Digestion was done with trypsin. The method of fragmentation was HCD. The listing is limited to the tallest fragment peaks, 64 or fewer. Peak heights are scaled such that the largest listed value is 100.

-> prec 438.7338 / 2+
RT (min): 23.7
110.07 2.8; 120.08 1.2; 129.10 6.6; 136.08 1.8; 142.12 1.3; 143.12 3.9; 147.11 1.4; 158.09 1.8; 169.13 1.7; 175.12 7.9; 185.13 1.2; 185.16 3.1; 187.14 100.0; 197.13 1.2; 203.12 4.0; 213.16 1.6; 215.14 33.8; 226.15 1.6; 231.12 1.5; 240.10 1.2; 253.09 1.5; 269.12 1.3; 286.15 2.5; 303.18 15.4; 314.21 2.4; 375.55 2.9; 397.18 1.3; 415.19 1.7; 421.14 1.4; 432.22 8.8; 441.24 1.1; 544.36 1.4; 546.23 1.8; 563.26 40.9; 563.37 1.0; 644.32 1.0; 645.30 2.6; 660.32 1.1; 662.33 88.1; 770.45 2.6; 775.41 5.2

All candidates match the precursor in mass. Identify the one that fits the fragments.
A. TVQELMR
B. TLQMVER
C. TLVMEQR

Candidate C: TLVMEQR.

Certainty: 99%
Peak identities: a2+ 187.14, y5+ 662.33, y4+ 563.26, b2+ 215.14, y2+ 303.18, y3+ 432.22, y1+ 175.12, y6+ 775.41, internal-VM-CO 203.12, internal-LV-CO 185.16, y5-NH3+ 645.30, y2-NH3+ 286.15, b3+ 314.21, y4-NH3+ 546.23, y1-NH3+ 158.09, y3-NH3+ 415.19, internal-LV 213.16, internal-VM 231.12, b2-H2O+ 197.13, y5-H2O+ 644.32